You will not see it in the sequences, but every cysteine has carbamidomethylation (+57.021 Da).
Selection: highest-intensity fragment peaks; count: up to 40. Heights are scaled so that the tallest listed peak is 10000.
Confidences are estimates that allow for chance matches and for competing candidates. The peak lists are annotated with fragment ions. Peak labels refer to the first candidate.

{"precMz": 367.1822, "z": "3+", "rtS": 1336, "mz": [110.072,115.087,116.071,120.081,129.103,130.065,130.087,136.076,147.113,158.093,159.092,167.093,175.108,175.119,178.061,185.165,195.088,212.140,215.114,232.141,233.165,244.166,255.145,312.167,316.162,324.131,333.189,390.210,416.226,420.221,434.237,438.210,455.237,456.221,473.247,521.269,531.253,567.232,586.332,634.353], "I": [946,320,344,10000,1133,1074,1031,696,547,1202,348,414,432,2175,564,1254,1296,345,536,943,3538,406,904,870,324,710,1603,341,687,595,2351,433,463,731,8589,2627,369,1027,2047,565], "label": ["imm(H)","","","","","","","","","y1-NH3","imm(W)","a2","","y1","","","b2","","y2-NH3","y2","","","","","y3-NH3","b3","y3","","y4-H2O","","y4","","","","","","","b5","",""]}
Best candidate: GHEWGVTTGR
Estimated confidence: firm
Formula: C47H70N16O15
Explained intensity: 27%
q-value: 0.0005
Taxon: Mus musculus
Stretches of unproven order: G1-H2, W4-G5

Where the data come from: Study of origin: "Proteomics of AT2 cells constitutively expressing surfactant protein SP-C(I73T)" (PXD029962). The sample derives from Mus musculus. Sample conditions: strain: C57BL/6J; material: isolated lung alveolar type 2 cells; genotype: Sftpc I73T knock-in with Emc3 deletion in AT2 cells (I73T/CreERT;Emc3 flox/flox). Peptides were generated by digestion with trypsin. MS2 spectra: HCD, acquired on Q Exactive HF.